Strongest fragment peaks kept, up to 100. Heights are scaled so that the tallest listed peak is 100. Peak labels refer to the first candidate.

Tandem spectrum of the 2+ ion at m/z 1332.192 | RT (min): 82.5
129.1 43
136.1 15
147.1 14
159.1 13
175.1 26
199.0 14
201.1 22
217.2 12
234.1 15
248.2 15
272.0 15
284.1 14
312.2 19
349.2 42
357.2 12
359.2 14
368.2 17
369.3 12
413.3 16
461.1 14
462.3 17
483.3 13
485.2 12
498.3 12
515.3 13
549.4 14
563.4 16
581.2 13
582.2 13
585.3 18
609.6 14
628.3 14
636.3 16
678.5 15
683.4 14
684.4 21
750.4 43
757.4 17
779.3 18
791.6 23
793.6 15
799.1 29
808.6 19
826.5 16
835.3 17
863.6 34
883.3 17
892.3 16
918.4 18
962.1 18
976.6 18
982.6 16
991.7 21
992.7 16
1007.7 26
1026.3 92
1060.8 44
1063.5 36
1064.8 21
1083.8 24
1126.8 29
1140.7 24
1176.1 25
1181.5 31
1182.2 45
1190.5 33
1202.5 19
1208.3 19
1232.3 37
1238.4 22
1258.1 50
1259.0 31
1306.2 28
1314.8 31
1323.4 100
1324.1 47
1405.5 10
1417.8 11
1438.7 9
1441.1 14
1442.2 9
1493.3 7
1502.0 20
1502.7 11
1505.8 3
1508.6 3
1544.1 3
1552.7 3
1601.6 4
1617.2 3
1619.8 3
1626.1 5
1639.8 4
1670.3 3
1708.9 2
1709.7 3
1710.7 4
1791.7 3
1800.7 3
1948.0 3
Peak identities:
129.1: y1-H2O
147.1: y1
201.1: b2
248.2: y2
284.1: b3-H2O
349.2: y3
462.3: y4
498.3: b5
549.4: y5
585.3: a6
636.3: y6
684.4: a7
750.4: y7
808.6: b8-H2O
826.5: b8
863.6: y8
976.6: y9
1026.3: y18^2
1063.5: y10
1083.8: y19^2
1181.5: y21^2
1232.3: y22^2
1323.4: p-H2O^2
1324.1: p-NH3^2
1438.7: y13
1800.7: b16
ID: ISTPVDVNNREMMLSIINSSITTK (very high, 99%)
Mods: none | Elemental formula: C112H195N31O39S2 | Monoisotopic mass: 2662.3670 Da | Matched intensity: 39% | Protein: T-complex protein 1 subunit gamma (Cct3, P80318) | Protein positions: 140-163 | Measured neutral mass: 2662.369 Da | Residues the ladder does not order: I1-S2, P4-V5, V7-N8, N9-E11, M12-L14

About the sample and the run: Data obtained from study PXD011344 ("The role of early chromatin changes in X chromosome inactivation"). Organism: Mus musculus. Sample conditions: strain: TX1072 female embryonic stem cell line or derived clone; material: embryonic stem cell nuclear extract; extract: anti-FLAG immunoprecipitation, on-bead digest. Digest: trypsin. Tandem mass spectra were obtained on Orbitrap Fusion by means of HCD fragmentation. The fragment scans are low resolution (about ±0.5 m/z).